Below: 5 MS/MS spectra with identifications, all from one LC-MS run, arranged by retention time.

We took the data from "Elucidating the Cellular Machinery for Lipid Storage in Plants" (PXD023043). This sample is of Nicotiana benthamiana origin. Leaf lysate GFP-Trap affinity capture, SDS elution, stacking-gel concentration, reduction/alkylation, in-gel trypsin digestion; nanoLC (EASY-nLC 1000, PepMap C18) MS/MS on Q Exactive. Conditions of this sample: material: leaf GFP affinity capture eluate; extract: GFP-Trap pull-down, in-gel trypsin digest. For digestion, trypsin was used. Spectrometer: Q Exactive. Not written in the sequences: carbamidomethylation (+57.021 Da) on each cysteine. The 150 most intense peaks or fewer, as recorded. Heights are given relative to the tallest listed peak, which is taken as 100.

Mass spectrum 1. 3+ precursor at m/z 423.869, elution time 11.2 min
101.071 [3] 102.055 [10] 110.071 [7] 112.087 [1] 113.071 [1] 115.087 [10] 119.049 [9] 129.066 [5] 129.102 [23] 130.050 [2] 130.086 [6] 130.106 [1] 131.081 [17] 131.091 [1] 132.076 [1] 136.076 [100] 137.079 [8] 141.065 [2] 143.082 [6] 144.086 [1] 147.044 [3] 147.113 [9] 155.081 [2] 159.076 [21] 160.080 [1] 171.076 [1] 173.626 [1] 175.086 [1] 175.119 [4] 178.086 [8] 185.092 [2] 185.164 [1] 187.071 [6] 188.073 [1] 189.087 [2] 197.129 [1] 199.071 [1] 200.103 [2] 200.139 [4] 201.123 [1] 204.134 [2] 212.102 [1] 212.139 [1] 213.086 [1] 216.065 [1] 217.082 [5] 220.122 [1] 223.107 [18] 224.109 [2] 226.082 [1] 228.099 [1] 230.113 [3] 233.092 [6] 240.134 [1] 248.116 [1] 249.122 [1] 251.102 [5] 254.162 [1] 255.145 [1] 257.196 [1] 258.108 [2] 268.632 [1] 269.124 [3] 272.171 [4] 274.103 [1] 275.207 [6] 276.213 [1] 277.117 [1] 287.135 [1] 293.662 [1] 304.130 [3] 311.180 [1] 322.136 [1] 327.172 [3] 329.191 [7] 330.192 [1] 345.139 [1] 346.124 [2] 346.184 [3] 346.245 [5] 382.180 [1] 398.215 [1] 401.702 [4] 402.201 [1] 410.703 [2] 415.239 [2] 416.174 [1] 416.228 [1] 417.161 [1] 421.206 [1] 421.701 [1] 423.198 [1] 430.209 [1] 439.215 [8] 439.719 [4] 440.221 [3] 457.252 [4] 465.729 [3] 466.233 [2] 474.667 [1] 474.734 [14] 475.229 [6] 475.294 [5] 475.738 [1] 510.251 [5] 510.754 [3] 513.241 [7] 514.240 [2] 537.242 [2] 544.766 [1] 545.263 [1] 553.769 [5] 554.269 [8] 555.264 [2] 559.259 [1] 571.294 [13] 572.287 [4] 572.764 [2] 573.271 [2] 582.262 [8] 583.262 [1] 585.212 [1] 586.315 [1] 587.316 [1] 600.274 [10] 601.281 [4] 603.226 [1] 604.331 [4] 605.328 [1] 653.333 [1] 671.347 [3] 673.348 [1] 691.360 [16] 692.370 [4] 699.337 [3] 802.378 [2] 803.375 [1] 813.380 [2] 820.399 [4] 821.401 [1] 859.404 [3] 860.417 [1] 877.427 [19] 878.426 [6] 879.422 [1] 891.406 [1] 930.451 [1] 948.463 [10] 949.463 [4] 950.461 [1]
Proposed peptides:
#1 YSAAGESEEAKK, 99%
Assigned peaks:
- y1, 147.113
- y2, 275.207
- y3, 346.245
- y3^2, 173.626
- y5, 604.331
- y6, 691.360
- y6^2, 346.184
- y7, 820.399
- y7^2, 410.703
- y8, 877.427
- y8^2, 439.215
- y9, 948.463
- y9^2, 474.734
- y10^2, 510.251
- y11^2, 553.769
- b2, 251.102
- b3, 322.136
- y1-H2O, 129.102
- y1-NH3, 130.086
- y2-H2O, 257.196
- y5-H2O, 586.315
- y5-H2O^2, 293.662
- y6-H2O, 673.348
- y7-H2O^2, 401.702
- y8-H2O, 859.404
- y8-H2O^2, 430.209
- y9-H2O, 930.451
- y9-H2O^2, 465.729
- y11-H2O^2, 544.766
- y11-NH3^2, 545.263
- b2-H2O, 233.092
- b3-H2O, 304.130
- a2, 223.107
- internal AG-CO, 101.071
- internal AA-CO, 115.087
- internal AG, 129.066
- internal SA-CO, 131.081
- internal SA-H2O, 141.065
- internal AA, 143.082
- internal SA, 159.076
- internal GE, 187.071
- internal ES-CO, 189.087
- internal ES-H2O, 199.071
- internal AAG, 200.103
- internal AK, 200.139
- internal SAA-H2O, 212.102
- internal ES, 217.082
- internal SAA, 230.113
- internal AGE, 258.108
- internal GES, 274.103
- internal SAAG, 287.135
- internal AGES, 345.139
- internal ESE, 346.124
- internal SEEA, 417.161
- immonium E, 102.055
- immonium Y, 136.076
- y1-H2O+i, 130.106
- y1-NH3+i, 131.091
- immonium Y+i, 137.079
- internal AA+i, 144.086
- internal SA+i, 160.080
- internal GE+i, 188.073
- a2+i, 224.109
- y2+i, 276.213
- y7-H2O^2+i, 402.201
- y8^2+i, 439.719
- y8^2+2i, 440.221
- y9-H2O^2+i, 466.233
- y10^2+i, 510.754
- y5-H2O+i, 587.316
- y7+i, 821.401
- y8+i, 878.426
- y8+2i, 879.422
- y9+i, 949.463
- y9+2i, 950.461
Likely also present: RPGSNSVNQGPR, charge 3, m/z 423.55; its peaks: y1 175.119, b2 254.162, y2 272.171, b3 311.180, y3 329.191, b4 398.215, y4 457.252, y5 571.294

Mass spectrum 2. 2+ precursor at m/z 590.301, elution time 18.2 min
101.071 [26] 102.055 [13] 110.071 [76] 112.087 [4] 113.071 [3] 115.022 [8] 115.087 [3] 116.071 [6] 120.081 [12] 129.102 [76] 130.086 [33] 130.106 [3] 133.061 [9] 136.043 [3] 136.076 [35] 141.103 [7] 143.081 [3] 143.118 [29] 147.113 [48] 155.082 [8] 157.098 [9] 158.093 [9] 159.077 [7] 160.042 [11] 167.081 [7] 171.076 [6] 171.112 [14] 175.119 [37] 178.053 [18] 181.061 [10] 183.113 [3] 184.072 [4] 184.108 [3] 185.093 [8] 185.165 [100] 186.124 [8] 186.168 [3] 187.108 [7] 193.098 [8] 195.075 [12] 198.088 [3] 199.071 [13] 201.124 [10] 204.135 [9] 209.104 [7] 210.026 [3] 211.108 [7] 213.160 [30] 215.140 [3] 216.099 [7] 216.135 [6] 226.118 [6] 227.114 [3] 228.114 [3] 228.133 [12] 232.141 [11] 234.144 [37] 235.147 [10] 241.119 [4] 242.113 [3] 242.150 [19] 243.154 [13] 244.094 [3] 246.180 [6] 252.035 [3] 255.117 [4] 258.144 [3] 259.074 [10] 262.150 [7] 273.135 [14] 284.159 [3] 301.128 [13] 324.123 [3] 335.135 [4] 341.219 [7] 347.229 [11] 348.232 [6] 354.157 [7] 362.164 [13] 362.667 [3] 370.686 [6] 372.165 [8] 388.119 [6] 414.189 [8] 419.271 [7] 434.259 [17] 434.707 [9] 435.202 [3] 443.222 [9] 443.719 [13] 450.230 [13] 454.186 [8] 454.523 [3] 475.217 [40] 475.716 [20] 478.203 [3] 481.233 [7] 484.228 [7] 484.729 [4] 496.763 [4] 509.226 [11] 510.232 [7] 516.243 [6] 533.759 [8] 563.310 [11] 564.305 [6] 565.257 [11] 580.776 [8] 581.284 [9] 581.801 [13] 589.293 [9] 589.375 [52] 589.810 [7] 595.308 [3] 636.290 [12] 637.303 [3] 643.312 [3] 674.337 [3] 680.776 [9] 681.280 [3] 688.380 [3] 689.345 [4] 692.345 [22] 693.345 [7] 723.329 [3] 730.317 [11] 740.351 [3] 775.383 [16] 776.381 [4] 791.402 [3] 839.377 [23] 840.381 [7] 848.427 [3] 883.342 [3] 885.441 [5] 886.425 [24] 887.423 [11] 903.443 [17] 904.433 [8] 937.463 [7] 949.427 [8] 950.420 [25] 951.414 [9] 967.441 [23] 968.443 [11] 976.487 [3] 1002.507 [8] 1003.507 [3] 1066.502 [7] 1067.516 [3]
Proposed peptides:
#1 IVQM[Oxidation]EESLSK, 99%
Assigned peaks:
- y1, 147.113
- y2, 234.144
- y3, 347.229
- y4, 434.259
- y5, 563.310
- y6, 692.345
- y7, 839.377
- y8, 967.441
- y8^2, 484.228
- y9, 1066.502
- y9^2, 533.759
- b2, 213.160
- b3, 341.219
- y1-H2O, 129.102
- y1-NH3, 130.086
- y2-H2O, 216.135
- y6-H2O, 674.337
- y7-CH4SO, 775.383
- y8-CH4SO, 903.443
- y8-H2O, 949.427
- y8-NH3, 950.420
- y8-H2O^2, 475.217
- y9-CH4SO, 1002.507
- a2, 185.165
- immonium Q, 101.071
- immonium E, 102.055
- y1-H2O+i, 130.106
- a2+i, 186.168
- y2+i, 235.147
- y8-H2O^2+i, 475.716
- y8^2+i, 484.729
- y6+i, 693.345
- y7-CH4SO+i, 776.381
- y7+i, 840.381
- y8+i, 968.443
- y9-CH4SO+i, 1003.507

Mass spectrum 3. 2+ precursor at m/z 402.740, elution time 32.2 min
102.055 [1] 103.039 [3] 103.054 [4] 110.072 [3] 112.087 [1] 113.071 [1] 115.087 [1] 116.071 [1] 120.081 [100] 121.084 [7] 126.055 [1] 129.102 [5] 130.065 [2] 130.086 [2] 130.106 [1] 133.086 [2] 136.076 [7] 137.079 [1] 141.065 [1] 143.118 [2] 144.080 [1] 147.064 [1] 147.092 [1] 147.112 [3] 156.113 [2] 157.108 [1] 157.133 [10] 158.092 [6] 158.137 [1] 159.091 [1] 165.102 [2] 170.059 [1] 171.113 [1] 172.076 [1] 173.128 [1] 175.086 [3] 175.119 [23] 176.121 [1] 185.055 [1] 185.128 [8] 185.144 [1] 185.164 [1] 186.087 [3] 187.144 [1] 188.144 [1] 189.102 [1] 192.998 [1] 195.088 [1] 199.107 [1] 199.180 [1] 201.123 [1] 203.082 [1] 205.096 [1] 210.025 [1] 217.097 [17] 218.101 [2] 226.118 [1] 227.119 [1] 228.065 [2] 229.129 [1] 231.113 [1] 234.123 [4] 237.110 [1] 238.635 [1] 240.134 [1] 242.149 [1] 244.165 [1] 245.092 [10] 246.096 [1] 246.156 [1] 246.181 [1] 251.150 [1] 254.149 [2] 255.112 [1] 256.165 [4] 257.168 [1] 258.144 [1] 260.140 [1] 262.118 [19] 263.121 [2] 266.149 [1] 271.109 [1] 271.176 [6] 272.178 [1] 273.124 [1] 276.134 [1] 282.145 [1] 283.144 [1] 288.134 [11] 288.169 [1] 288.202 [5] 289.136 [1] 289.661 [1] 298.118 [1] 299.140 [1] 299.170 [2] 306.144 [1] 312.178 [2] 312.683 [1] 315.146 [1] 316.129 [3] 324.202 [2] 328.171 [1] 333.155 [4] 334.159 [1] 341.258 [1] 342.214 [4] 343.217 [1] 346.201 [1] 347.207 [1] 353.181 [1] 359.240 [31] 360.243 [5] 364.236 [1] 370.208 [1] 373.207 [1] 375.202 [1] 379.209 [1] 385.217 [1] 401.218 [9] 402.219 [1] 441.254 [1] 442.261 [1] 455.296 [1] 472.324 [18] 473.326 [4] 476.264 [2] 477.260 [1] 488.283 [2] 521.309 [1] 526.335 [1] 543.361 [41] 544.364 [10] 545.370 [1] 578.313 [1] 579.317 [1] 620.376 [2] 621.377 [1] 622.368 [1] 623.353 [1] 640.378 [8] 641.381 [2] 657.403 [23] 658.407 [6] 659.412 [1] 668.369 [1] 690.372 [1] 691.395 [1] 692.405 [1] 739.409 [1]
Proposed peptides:
#1 FNALAIR, 99%
Assigned peaks:
- y1, 175.119
- y2, 288.202
- y3, 359.240
- y4, 472.324
- y5, 543.361
- y6, 657.403
- b2, 262.118
- b3, 333.155
- y1-H2O, 157.108
- y1-NH3, 158.092
- y2-NH3, 271.176
- y3-NH3, 342.214
- y4-NH3, 455.296
- y5-NH3, 526.335
- y6-NH3, 640.378
- b2-NH3, 245.092
- b3-H2O, 315.146
- b3-NH3, 316.129
- a2, 234.123
- internal AL-CO, 157.133
- internal AL, 185.128
- internal NA, 186.087
- internal ALA, 256.165
- internal NAL, 299.170
- internal NALA, 370.208
- immonium R-NH3, 112.087
- immonium F, 120.081
- immonium F+i, 121.084
- internal AL-CO+i, 158.137
- y1+i, 176.121
- b2-NH3+i, 246.096
- internal ALA+i, 257.168
- b2+i, 263.121
- y2-NH3+i, 272.178
- b3+i, 334.159
- y3-NH3+i, 343.217
- y3+i, 360.243
- y4+i, 473.326
- y5+i, 544.364
- y5+2i, 545.370
- y6-NH3+i, 641.381
- y6+i, 658.407
- y6+2i, 659.412

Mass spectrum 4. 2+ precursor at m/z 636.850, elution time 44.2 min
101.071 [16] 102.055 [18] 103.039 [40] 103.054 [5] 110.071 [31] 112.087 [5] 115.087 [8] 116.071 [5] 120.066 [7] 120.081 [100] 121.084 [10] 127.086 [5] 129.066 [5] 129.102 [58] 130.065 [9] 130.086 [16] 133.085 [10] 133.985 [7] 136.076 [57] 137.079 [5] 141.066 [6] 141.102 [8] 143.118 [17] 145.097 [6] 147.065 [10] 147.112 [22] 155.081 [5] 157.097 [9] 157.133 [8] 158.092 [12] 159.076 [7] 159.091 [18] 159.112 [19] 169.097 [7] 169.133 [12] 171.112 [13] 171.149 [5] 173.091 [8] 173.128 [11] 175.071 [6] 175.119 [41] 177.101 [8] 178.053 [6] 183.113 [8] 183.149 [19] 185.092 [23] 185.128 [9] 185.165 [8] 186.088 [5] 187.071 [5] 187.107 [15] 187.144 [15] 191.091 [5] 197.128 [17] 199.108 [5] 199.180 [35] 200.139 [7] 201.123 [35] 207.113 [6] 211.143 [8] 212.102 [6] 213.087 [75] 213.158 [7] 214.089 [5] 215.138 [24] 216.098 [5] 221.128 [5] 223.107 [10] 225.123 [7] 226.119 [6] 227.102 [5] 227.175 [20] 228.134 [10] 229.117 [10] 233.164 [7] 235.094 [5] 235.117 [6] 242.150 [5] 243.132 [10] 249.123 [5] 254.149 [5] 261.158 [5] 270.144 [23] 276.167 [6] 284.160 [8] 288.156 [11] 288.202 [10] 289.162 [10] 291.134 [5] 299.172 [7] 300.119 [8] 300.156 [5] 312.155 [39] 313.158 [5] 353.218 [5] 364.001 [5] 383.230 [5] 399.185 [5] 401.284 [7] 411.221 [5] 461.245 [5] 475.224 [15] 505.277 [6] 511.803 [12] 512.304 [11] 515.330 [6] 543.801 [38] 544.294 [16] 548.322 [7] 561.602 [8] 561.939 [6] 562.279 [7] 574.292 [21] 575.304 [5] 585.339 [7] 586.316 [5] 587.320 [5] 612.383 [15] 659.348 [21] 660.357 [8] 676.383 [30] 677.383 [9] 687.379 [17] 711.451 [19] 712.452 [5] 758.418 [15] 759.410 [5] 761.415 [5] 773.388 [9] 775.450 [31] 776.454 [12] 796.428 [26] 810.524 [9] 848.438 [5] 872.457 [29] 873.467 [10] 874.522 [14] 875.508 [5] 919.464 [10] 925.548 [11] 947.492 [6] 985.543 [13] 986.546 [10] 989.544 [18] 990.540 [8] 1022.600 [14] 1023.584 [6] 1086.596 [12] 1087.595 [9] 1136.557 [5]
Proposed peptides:
#1 VSPDVVQM[Oxidation]LLR, 90%
Assigned peaks:
- y1, 175.119
- y2, 288.202
- y3, 401.284
- y4, 548.322
- y5, 676.383
- y6, 775.450
- y7, 874.522
- y8, 989.544
- y9, 1086.596
- y9^2, 543.801
- y10^2, 587.320
- b2, 187.107
- b3, 284.160
- b4, 399.185
- y1-NH3, 158.092
- y5-CH4SO, 612.383
- y5-NH3, 659.348
- y6-CH4SO, 711.451
- y6-NH3, 758.418
- y7-CH4SO, 810.524
- y8-CH4SO, 925.548
- y9-CH4SO, 1022.600
- y9-CH4SO^2, 511.803
- b2-H2O, 169.097
- a2, 159.112
- immonium Q, 101.071
- immonium R-NH3, 112.087
- y9-CH4SO^2+i, 512.304
- y5-NH3+i, 660.357
- y5+i, 677.383
- y6-CH4SO+i, 712.452
- y6+i, 776.454
- y8+i, 990.540
- y9+i, 1087.595

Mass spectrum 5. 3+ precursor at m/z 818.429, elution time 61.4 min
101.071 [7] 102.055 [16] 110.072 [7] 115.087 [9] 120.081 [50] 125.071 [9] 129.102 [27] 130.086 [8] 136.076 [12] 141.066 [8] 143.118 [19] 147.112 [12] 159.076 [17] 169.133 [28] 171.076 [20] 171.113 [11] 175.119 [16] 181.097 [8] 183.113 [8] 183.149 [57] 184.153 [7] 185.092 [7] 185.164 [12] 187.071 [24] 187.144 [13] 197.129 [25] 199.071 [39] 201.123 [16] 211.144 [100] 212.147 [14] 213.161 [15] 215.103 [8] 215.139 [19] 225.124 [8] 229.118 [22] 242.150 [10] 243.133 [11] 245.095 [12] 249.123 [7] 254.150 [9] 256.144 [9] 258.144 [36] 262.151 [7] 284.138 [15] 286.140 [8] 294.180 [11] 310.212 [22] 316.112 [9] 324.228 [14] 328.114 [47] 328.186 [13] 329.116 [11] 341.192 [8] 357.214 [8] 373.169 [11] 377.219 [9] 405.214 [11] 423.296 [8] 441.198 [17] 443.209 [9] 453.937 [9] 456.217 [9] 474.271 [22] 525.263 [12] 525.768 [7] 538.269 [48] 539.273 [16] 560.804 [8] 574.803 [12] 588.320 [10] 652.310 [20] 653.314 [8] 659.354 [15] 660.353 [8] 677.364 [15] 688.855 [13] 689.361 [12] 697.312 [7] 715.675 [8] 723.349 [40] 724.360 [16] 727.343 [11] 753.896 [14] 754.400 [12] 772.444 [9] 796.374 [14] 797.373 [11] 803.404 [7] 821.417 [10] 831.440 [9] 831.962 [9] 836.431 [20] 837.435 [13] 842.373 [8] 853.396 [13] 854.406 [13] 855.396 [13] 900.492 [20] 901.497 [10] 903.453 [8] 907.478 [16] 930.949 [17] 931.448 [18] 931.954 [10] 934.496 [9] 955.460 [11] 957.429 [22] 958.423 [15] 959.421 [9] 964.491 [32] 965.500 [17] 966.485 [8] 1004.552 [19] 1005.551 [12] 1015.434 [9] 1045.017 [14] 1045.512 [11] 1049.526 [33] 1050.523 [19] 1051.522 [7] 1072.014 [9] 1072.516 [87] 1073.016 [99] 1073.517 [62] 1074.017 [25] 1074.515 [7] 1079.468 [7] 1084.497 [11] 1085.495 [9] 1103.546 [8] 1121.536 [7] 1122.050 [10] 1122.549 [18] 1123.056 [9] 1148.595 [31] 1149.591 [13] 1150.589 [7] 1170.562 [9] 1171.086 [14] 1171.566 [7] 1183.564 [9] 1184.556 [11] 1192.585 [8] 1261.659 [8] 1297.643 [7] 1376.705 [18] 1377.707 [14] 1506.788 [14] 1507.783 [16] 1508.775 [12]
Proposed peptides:
#1 SGLDPHTLLDVLDLGAIANPM[Oxidation]FK, 99%
Assigned peaks:
- y1, 147.112
- y2, 294.180
- y4, 538.269
- y5, 652.310
- y6, 723.349
- y7, 836.431
- y8, 907.478
- y9, 964.491
- b3, 258.144
- b4, 373.169
- b8, 821.417
- b9, 934.496
- b10, 1049.526
- b10^2, 525.263
- b11, 1148.595
- b11^2, 574.803
- b13, 1376.705
- b13^2, 688.855
- y1-H2O, 129.102
- y1-NH3, 130.086
- y3-CH4SO, 377.219
- y4-CH4SO, 474.271
- y6-CH4SO, 659.354
- y9-CH4SO, 900.492
- b8-H2O, 803.404
- internal LGA, 242.150
- internal GLD, 286.140
- internal LDV, 328.186
- internal PHTLLD, 677.364
- immonium H, 110.072
- immonium F, 120.081
- b10^2+i, 525.768
- y4+i, 539.273
- y5+i, 653.314
- y6-CH4SO+i, 660.353
- b13^2+i, 689.361
- y7+i, 837.435
- y9-CH4SO+i, 901.497
- y9+i, 965.500
- b10+i, 1050.523
- b10+2i, 1051.522
- b11+i, 1149.591
- b11+2i, 1150.589
- b13+i, 1377.707